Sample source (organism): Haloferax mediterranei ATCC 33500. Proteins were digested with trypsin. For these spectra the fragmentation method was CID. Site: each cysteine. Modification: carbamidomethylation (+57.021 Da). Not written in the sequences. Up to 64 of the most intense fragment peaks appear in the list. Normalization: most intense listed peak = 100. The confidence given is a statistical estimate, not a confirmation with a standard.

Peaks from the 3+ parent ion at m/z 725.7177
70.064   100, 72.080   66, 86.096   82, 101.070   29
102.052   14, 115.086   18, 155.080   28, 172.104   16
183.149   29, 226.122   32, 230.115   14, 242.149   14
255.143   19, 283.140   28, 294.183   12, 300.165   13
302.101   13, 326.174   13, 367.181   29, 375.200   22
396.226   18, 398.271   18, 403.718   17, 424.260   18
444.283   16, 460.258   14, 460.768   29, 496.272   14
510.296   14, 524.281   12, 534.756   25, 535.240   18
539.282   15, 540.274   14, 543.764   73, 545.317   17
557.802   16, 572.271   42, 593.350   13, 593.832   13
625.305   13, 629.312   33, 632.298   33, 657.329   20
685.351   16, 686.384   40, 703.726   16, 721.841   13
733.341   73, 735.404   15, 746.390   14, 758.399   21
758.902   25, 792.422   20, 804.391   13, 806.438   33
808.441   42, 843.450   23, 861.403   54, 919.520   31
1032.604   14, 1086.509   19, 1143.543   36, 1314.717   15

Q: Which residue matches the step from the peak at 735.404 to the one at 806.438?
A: The step is 71.034; alanine (A) has residue mass 71.037 and matches it.

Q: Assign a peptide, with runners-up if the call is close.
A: LGPIDPAAAILGPQGATGAEAER
Probability: 99%
Other contenders: none found

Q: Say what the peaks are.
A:
y3+ 375.200
y6+ 632.298
y7+ 733.341
y7++ 367.181
y8+ 804.391
y9+ 861.403
y11+ 1086.509
y11++ 543.764
y12+ 1143.543
y12++ 572.271
y14++ 685.351
b5+ 496.272
b8+ 735.404
b9+ 806.438
b10+ 919.520
b11+ 1032.604
b14+ 1314.717
y11-H2O++ 534.756
y11-NH3++ 535.240
GP internal 155.080
GAT internal 230.115
GPQ internal 283.140
LGPQ internal 396.226
imm. P 70.064
imm. L/I 86.096
imm. Q 101.070

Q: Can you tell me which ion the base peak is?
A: The ion imm. P accounts for m/z 70.064: the immonium ion of proline.